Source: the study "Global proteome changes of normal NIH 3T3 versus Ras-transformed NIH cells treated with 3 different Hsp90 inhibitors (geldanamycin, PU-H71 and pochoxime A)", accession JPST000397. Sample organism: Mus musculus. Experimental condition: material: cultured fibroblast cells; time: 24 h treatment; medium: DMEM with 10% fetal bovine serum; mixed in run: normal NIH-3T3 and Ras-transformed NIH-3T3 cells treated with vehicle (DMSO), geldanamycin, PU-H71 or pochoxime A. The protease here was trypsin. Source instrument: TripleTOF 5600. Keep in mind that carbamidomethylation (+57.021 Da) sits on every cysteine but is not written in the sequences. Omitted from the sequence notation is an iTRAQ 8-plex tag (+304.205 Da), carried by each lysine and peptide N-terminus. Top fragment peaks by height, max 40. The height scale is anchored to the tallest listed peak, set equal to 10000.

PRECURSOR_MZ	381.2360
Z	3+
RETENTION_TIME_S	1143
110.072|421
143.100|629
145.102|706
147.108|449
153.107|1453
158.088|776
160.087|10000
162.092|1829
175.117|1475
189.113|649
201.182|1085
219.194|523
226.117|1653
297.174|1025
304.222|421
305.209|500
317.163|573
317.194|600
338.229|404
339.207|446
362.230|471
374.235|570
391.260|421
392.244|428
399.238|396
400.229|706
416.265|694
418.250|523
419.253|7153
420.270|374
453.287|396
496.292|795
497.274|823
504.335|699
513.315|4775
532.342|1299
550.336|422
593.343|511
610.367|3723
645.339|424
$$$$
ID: NIPPQLR (confident, 99%)
Formula: C44[13C]7H88N15[15N]O13
Monoisotopic mass: 1140.6922 Da
Error: -5.3 ppm
Matched intensity: 49%
Bond coverage: 5 of 6
Measured neutral mass: 1140.686 Da
Explained peaks: 175.117 y1 | 226.117 internal PQ | 297.174 y5-NH3²⁺ | 362.230 y6²⁺ | 391.260 a1 | 399.238 y3-NH3 | 416.265 y3 | 419.253 b1 | 496.292 y4-NH3 | 504.335 a2 | 513.315 y4 | 532.342 b2 | 593.343 y5-NH3 | 610.367 y5